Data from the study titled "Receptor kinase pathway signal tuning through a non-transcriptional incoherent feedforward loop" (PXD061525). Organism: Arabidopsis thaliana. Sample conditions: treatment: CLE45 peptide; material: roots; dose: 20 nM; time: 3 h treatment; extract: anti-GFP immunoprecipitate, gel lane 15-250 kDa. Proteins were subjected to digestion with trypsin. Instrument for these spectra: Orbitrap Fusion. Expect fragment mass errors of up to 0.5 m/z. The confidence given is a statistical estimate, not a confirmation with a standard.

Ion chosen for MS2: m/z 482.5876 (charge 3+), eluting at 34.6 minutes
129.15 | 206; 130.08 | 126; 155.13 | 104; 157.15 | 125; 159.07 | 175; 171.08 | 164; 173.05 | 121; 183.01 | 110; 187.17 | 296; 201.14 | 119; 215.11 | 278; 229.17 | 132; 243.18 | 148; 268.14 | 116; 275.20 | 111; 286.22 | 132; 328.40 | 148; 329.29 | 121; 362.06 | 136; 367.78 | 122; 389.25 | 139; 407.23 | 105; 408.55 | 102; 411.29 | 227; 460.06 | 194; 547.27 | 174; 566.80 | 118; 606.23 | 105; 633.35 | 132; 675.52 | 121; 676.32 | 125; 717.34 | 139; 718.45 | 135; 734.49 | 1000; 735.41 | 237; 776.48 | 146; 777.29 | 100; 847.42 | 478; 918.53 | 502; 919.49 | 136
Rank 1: EALDVAITDENKK
Chance of being right: 99%
Modified residues: none
Formula: C61H104N16O24
Calculated monoisotopic mass: 1444.7409 Da
Mass error: +0.0 ppm
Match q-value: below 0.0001
Measured neutral mass: 1444.741 Da
Order taken from the database: E1-A2, D4-V5, D9-E10
Fragment ions: y_1-H2O (129.15), a_2 (173.05), b_2-H2O (183.01), b_2 (201.14), y_2 (275.20), a_3 (286.22), y_6(2+) (367.78), y_3 (389.25), b_8(2+) (407.23), b_4-H2O (411.29), y_8(2+) (460.06), y_10(2+) (566.80), y_5 (633.35), y_6-NH3 (717.34), y_6 (734.49), y_6 13C (735.41), y_7 (847.42), y_8 (918.53), y_8 13C (919.49)